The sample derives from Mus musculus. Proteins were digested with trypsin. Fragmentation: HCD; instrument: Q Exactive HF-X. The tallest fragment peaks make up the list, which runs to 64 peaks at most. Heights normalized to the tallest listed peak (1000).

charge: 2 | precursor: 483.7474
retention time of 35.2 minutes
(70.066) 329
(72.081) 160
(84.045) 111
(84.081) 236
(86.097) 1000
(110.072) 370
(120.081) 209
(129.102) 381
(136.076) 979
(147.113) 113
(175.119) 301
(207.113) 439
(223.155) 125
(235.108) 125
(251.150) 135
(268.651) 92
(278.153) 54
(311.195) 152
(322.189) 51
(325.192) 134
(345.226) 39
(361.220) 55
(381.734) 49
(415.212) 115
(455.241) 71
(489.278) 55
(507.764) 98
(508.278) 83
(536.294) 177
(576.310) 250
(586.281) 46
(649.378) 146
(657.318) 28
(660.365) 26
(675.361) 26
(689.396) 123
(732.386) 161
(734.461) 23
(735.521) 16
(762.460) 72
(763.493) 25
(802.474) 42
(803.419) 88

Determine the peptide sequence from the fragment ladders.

Precursor (2+) at m/z 483.7474: neutral mass 965.480 Da.

Take water plus a proton (19.018) as the start and read the y series from the C-terminus:
y1 147.113: +128.095 = K
y2 278.153: +131.040 = M
y3 415.212: +137.059 = H
y5 675.361: +260.149 = possibly F + L/I
y6 732.386: +57.025 = G
y7 803.419: +71.033 = A
From the last y ion up to MH+: 163.07 = Y

From these steps alone: YAG[260.149 Da]HMK.

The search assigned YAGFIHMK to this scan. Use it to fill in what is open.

260.149 Da is FI, whose residues add up to 260.152.
The peptide's calculated mass is 965.479 Da.

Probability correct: 99%
Peaks accounted for: 84.081 is K-NH3 immonium; 86.097 is L/I immonium; 110.072 is H immonium; 120.081 is F immonium; 129.102 is y1-H2O; 136.076 is Y immonium; 147.113 is y1; 207.113 is a2; 223.155 is internal IH-CO; 235.108 is b2; 251.150 is internal IH; 278.153 is y2; 415.212 is y3; 455.241 is internal GFIH; 675.361 is y5; 732.386 is y6; 803.419 is y7
Likely interfering peptide: LRHEILLSQSVR, charge 3, m/z 484.29; its peaks: 175.119 is y1; 361.220 is y3; 489.278 is y4; 536.294 is b4; 576.310 is y5; 649.378 is b5; 689.396 is y6; 762.460 is b6; 802.474 is y7